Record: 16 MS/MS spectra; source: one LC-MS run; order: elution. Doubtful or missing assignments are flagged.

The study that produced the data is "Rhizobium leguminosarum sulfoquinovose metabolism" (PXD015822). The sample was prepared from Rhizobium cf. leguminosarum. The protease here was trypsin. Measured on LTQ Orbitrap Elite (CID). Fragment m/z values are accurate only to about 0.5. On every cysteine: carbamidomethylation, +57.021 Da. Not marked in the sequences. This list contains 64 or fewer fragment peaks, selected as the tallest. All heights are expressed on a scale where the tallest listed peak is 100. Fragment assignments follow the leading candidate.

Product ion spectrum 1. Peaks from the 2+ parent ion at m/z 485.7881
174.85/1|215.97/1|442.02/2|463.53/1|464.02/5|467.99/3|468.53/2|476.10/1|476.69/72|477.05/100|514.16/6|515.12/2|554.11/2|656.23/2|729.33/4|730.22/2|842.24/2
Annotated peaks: y1 +R at 174.85, y4 +PIE at 514.16, y6 +SK at 729.33, b5 at 554.11, precursor-H2O²⁺ at 477.05, y4 M+1 at 515.12, y6 M+1 at 730.22
Top candidate: QLSKPIER
P(correct): 0.65
Alternatives: anything else (prob. 0.35)

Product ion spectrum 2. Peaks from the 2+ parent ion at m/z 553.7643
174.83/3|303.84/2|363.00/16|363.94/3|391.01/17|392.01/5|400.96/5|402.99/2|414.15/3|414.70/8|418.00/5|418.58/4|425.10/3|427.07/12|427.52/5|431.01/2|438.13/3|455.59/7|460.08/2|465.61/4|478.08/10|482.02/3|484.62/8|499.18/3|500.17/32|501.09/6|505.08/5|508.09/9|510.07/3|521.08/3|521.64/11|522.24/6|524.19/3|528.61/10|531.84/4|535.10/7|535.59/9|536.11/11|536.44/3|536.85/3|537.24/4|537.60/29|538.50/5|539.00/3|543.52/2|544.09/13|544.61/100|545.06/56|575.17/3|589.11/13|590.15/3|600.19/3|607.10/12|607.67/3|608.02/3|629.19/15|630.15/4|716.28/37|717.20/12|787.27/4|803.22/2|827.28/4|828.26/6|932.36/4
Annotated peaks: nothing assigned
Top candidate: unknown

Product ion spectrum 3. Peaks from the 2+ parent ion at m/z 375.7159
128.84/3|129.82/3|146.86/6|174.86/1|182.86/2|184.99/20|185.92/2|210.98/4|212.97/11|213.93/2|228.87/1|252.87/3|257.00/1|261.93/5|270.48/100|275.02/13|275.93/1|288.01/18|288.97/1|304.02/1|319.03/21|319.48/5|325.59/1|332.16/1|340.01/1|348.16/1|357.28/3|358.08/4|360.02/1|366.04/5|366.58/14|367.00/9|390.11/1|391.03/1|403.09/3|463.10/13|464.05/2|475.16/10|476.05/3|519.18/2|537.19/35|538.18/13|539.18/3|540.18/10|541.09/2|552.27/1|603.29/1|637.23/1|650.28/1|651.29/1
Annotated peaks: nothing assigned
Top candidate: no peptide assigned

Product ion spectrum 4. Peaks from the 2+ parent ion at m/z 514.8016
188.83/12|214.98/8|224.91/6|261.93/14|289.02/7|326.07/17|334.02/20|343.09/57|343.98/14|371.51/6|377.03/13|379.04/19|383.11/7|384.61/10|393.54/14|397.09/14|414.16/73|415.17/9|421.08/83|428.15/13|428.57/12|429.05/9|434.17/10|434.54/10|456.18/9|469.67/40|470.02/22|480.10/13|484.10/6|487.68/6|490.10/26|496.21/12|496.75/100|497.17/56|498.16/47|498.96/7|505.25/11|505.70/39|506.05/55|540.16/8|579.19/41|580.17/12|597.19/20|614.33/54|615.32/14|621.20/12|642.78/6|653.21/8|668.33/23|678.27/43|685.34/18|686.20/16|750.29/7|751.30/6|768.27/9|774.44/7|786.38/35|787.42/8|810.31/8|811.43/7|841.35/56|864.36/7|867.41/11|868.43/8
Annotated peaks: y4 at 414.16, y6 +TV at 614.33, y7 +A at 685.34, y8 +T at 786.38, b4 at 415.17, y5-NH3 at 496.21, b2-H2O at 224.91, b3-H2O at 326.07, b4-H2O at 397.09, b9-H2O at 864.36, a2 at 214.98, y3 or y7²⁺ at 343.09, b6-H2O or y6-NH3 at 597.19, y7-NH3 or b7-H2O at 668.33, precursor-H2O²⁺ at 506.05, y8 M+1 at 787.42
Top candidate: EITATVAPVK
P(correct): 0.95
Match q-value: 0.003

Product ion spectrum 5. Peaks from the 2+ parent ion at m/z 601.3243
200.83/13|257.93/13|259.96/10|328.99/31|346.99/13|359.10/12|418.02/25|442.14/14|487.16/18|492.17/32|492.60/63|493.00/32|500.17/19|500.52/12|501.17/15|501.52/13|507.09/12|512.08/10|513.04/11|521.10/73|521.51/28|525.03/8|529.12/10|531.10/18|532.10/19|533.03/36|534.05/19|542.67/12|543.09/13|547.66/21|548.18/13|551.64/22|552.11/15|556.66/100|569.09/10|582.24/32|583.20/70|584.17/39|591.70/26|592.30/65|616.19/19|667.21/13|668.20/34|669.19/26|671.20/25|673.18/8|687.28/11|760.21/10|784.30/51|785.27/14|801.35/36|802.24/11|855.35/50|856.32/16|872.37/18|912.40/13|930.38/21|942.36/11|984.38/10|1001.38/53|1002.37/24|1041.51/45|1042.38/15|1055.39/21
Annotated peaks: y4 at 346.99, y5 +A at 418.02, y6 +L at 531.10, y8 +AA at 673.18, y9 +S at 760.21, b4 at 442.14, b5 +S at 529.12, b7 +AA at 671.20, b8 +L at 784.30, b9 +A at 855.35, b10 +G at 912.40, b11 +E at 1041.51, b11²⁺ at 521.10, b12²⁺ +A at 556.66, y4-H2O at 328.99, y11-H2O at 942.36, y12-H2O at 1055.39, b5-NH3 at 512.08, b6-H2O at 582.24, b6-NH3 at 583.20, precursor-H2O²⁺ at 592.30, b8 M+1 at 785.27, b9 M+1 at 856.32, b11 M+1 at 1042.38
Top candidate: KLAESAALAGEAA
P(correct): 0.95
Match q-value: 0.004
Source protein: Acyl-[ACP]--phospholipid O-acyltransferase (HFO74_32990, A0AB35FPI7)
Position in protein: 1119-1131

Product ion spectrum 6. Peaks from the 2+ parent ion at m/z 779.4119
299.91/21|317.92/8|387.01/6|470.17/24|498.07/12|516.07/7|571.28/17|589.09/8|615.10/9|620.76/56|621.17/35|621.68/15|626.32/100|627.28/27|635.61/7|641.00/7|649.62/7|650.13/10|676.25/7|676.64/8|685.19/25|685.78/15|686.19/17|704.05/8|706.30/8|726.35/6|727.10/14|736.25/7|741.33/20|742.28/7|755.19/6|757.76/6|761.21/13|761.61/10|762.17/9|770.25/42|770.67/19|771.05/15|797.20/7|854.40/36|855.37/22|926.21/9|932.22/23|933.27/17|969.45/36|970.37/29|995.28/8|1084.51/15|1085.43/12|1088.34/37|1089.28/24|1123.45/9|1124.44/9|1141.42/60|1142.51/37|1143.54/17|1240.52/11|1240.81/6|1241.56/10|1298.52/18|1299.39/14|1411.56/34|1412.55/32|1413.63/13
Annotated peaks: y4 at 470.17, y5 +R at 626.32, y6 +D at 741.33, y7 +I at 854.40, y8 +D at 969.45, y9 +D at 1084.51, y10 +G at 1141.42, y10²⁺ at 571.28, y11 +V at 1240.52, y11²⁺ at 620.76, y12²⁺ +E at 685.19, y13²⁺ +T at 736.25, b3 +STE at 317.92, b6 +VGD at 589.09, b7 +D at 704.05, b9 +ID at 932.22, b10 +R at 1088.34, b12 +PL at 1298.52, b12²⁺ at 649.62, b13 +I at 1411.56, b13²⁺ at 706.30, y10-H2O at 1123.45, b3-H2O at 299.91, precursor-H2O²⁺ at 770.25, y5 M+1 at 627.28, y6 M+1 at 742.28, y7 M+1 at 855.37, y8 M+1 at 970.37, y9 M+1 at 1085.43, b10 M+1 at 1089.28, y10 M+1 at 1142.51, b12 M+1 at 1299.39, b13 M+1 at 1412.55
Top candidate: STEVGDDIDRPLIK
P(correct): 0.99
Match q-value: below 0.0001

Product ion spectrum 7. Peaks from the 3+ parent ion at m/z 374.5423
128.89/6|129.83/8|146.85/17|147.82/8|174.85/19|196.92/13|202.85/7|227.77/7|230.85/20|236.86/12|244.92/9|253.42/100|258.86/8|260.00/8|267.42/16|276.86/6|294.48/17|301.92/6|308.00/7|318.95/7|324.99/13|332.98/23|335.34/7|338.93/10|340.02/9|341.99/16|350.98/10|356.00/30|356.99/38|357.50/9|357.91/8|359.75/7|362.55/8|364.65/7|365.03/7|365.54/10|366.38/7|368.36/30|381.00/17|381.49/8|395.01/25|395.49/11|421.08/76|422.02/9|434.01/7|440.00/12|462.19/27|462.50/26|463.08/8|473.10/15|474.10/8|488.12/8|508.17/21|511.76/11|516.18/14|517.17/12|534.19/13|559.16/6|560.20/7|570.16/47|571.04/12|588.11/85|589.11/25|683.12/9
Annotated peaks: nothing assigned
Top candidate: unknown

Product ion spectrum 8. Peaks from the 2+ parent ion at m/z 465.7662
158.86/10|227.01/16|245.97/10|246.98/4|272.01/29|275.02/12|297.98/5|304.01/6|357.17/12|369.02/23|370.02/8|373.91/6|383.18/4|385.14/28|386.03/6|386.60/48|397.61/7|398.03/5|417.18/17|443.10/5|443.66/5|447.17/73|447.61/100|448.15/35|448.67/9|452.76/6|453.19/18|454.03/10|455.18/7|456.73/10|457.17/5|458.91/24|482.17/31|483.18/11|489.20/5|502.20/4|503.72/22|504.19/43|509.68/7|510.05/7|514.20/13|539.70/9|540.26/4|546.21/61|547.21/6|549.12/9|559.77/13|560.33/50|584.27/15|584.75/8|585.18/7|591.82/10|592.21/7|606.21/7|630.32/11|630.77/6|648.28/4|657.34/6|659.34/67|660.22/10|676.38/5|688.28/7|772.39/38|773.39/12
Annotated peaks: y2 +ER at 304.01, y3 +I at 417.18, y4 +E at 546.21, y5 +I at 659.34, y6 +L at 772.39, y6²⁺ at 386.60, b2 +SA at 158.86, b3 +L at 272.01, b4 +I at 385.14, b5 +E at 514.20, a4 at 357.17, precursor-H2O²⁺ at 456.73, b4 M+1 at 386.03, y4 M+1 at 547.21, y5 M+1 at 660.22, y6 M+1 at 773.39
Top candidate: SALIEIER
P(correct): 0.75
Alternatives: anything else (prob. 0.25)

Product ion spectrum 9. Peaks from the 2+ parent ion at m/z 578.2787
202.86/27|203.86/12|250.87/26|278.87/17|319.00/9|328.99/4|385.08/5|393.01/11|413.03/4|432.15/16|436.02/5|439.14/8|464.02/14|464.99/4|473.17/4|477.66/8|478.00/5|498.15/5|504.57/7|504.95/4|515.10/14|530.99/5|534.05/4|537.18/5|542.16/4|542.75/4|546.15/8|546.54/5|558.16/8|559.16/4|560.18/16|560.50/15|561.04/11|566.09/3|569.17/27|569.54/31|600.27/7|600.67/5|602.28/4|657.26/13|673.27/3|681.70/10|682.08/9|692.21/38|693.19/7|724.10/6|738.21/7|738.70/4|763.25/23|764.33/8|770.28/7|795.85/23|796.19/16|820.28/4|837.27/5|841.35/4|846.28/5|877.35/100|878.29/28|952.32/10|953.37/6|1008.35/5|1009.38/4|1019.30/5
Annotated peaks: y3 +DGK at 319.00, y4 +L at 432.15, y6 +IM(+15.99) at 692.21, y7 +A at 763.25, y8 +N at 877.35, y8²⁺ at 439.14, y9 +M at 1008.35, y9²⁺ at 504.57, b2 +FM at 278.87, b3 +N at 393.01, b4 +A at 464.02, b6 +IM(+15.99) at 724.10, b7 +L at 837.27, b8 +D at 952.32, b5-NH3 at 560.18, b7-NH3 at 820.28, a2 at 250.87, a4 at 436.02, precursor-H2O²⁺ at 569.54, b4 M+1 at 464.99, y6 M+1 at 693.19, y7 M+1 at 764.33, y8 M+1 at 878.29, b8 M+1 at 953.37
Top candidate: FMNAIM(+15.99)LDGK
P(correct): 0.99
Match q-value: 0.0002

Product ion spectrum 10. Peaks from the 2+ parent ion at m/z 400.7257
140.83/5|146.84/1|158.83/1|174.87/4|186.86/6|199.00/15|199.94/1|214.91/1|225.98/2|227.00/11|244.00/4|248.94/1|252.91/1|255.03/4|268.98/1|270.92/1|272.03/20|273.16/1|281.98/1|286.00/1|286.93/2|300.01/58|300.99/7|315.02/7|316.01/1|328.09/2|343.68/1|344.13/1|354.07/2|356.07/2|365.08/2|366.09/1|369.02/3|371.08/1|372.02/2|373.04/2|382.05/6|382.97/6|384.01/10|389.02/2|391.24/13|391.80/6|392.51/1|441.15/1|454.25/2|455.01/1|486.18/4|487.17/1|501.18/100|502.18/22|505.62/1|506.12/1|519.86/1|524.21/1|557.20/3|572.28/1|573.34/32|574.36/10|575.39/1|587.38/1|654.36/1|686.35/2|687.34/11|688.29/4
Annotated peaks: nothing assigned
Top candidate: no confident match

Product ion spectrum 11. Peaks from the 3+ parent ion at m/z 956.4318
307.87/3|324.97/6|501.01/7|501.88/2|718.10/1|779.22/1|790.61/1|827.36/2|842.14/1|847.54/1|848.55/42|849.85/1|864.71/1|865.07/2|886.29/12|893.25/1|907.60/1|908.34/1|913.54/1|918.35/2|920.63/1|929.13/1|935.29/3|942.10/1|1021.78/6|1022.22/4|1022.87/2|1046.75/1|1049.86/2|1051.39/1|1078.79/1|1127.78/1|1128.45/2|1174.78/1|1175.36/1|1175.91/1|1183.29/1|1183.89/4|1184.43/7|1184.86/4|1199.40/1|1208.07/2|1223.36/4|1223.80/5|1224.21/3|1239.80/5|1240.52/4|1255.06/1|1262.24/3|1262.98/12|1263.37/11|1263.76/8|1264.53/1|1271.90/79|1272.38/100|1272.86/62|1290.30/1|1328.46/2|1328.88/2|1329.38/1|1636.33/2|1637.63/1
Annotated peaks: y22²⁺ at 1272.38, y22³⁺ at 848.55, y23³⁺ +I at 886.29, b3 +NPI at 324.97, b20²⁺ at 1184.43, y22-H2O²⁺ at 1262.98, b3-NH3 at 307.87, b8-H2O at 935.29
Top candidate: NPIPPTM(+15.99)WSYNDAVQDDKYDPDAAK
P(correct): 0.90
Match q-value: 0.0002

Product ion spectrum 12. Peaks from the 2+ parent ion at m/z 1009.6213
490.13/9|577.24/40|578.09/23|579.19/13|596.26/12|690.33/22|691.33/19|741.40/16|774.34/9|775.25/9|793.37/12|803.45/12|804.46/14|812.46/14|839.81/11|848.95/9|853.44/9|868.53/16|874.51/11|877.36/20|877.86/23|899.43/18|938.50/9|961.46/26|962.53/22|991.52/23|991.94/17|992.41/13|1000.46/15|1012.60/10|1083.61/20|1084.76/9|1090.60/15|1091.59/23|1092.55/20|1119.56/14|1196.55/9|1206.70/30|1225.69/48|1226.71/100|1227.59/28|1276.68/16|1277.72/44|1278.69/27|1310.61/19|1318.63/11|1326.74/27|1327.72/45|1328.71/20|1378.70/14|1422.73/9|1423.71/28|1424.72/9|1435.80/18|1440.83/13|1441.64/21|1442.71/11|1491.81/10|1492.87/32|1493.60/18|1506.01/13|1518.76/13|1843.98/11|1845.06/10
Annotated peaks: y7 at 741.40, y8 +A at 812.46, y9 +S at 899.43, y10 +I at 1012.60, y11 +A at 1083.61, y12 +I at 1196.55, y15 +PVL at 1506.01, y19²⁺ at 938.50, b12 at 1119.56, b13 +S at 1206.70, b14 +A at 1277.72, b20 at 1843.98, b9-H2O at 804.46, precursor-H2O²⁺ at 1000.46, y11 M+1 at 1084.76, b14 M+1 at 1278.69, b20 M+1 at 1845.06
Top candidate: AAILGSPVLIAISAPTALAIR
P(correct): 0.45
Alternatives: AAILGSPVLIAISAPTALALR (prob. 0.45)
These differ only by I and L, which have the same mass.

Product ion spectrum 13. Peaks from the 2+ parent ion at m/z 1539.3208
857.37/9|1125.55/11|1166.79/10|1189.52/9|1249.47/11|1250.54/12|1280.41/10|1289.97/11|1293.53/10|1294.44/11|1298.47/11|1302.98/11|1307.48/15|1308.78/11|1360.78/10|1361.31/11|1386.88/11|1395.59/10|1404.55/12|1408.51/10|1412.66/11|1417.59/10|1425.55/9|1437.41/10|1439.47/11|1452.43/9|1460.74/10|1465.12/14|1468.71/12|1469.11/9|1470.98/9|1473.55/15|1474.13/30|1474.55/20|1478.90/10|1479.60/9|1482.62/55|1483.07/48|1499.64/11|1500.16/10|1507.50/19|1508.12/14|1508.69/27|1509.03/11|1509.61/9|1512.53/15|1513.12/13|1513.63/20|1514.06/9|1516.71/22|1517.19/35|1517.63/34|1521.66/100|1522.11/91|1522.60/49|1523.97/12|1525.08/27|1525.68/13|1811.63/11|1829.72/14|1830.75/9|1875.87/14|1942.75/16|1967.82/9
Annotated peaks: nothing assigned
Top candidate: no reliable match

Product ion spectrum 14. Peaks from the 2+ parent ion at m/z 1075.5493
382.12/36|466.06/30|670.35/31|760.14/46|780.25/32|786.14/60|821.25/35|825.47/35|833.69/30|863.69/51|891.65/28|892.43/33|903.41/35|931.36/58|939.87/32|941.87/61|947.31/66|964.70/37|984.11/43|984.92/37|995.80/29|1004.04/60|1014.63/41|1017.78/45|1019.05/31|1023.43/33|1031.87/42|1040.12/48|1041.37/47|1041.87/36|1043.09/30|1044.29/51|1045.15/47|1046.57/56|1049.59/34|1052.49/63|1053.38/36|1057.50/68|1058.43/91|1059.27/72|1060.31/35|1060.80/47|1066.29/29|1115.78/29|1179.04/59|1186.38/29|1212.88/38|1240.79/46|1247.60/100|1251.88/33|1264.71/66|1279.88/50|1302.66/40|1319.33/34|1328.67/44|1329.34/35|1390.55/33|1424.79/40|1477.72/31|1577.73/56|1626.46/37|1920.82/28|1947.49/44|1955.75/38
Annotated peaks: nothing assigned
Top candidate: unassigned

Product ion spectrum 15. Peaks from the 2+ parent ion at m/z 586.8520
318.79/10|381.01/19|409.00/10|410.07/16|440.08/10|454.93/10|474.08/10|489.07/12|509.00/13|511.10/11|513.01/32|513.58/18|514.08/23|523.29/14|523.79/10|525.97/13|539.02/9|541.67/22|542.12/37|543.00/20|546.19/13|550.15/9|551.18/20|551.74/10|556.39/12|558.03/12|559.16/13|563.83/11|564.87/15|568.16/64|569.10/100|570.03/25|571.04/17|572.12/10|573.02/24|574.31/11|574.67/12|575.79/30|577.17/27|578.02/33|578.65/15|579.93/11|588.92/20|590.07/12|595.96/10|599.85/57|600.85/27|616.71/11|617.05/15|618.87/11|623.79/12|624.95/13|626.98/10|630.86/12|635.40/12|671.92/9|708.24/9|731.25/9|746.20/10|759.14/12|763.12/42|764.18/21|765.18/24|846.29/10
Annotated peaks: nothing assigned
Top candidate: no reliable match

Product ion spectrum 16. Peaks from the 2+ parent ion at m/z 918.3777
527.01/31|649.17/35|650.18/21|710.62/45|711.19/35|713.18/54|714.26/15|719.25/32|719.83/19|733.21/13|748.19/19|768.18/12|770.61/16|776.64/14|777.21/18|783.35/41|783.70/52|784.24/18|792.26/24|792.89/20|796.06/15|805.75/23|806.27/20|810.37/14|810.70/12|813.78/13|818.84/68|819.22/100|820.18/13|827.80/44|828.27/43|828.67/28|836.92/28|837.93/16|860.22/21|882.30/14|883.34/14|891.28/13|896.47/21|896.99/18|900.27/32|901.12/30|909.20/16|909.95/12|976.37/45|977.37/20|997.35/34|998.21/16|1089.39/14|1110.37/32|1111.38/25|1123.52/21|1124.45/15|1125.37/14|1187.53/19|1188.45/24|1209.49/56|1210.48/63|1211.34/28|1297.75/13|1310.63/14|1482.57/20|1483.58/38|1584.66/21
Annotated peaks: nothing assigned
Top candidate: no confident match